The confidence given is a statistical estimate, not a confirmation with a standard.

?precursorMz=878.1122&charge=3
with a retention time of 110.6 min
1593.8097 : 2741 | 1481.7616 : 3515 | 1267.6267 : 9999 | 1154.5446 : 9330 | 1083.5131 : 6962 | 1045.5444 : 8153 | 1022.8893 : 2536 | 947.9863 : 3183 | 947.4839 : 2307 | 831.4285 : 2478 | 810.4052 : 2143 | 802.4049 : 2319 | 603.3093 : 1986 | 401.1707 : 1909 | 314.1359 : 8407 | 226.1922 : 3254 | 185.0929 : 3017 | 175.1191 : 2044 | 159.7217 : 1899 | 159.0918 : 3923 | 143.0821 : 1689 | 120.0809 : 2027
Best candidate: AASPTDPVNSVLNVIASWQQQNHR [0.90]
Calculated mass: 2631.3154 Da
Intensity explained: 74%
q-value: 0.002
From protein: Peptidase A1 domain-containing protein (A0A3Q7EM11)
Residues: 332-355
Precursor neutral mass: 2631.315 Da
Fragment matches: b2 143.0821, imm W 159.0918, y1 175.1191, internal-SP 185.0929, internal-PTD 314.1359, y6 810.4052, y16^2 947.4839, y16^2 13C 947.9863, y18^2 1045.5444, y8 1083.5131, y9 1154.5446, y10 1267.6267, y13 1593.8097

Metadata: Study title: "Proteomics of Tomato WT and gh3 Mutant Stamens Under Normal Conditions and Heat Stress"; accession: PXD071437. Organism(s): Solanum lycopersicum. Experimental condition: strain: Micro-Tom; material: stamens from 10 mm floral buds. Cleaved with trypsin. The instrument used was Q Exactive.